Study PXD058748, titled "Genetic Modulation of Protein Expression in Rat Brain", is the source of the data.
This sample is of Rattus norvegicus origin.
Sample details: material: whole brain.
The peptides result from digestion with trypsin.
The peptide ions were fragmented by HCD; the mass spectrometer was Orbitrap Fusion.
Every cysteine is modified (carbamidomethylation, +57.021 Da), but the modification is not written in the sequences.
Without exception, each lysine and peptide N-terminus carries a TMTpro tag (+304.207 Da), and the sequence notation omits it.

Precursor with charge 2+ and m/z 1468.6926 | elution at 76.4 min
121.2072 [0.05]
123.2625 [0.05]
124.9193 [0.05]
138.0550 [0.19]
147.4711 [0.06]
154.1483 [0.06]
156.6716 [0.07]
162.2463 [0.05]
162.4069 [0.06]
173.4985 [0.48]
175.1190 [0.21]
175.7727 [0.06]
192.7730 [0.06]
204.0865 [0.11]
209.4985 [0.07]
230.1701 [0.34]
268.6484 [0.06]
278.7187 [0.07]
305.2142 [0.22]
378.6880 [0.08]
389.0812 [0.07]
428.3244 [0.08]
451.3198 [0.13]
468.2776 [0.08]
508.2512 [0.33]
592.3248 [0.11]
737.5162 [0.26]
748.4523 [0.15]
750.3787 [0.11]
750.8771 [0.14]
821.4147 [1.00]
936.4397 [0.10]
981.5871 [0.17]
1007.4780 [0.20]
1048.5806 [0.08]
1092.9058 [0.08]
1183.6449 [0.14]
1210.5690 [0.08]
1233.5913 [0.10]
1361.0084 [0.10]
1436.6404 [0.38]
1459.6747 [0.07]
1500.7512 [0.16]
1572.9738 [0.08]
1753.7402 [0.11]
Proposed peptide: KEDSDAMDWNEADALEFGER (secure)
Molecular formula: C113[13C]14H192N28[15N]4O45S | Calculated monoisotopic mass: 2935.3791 Da | Precursor error: -2.9 ppm | Matched intensity: 51% | Bond coverage: 10 of 19 | Source protein: Olfactory marker protein (Omp, P08523) | Location: 109-128 | Order not shown by the fragments: E2-D3, S4-D5, A6-D8, W9-E11, L15-E16, F17-E19
Fragment ions: 175.12 y1; 508.25 y4; 750.38 y6; 821.41 y7; 936.44 y8; 1007.48 y9; 1436.64 y12; 1753.74 y15; 737.52 b1; 981.59 b3; 1183.64 b5; 1500.75 b8; 305.21 tag ion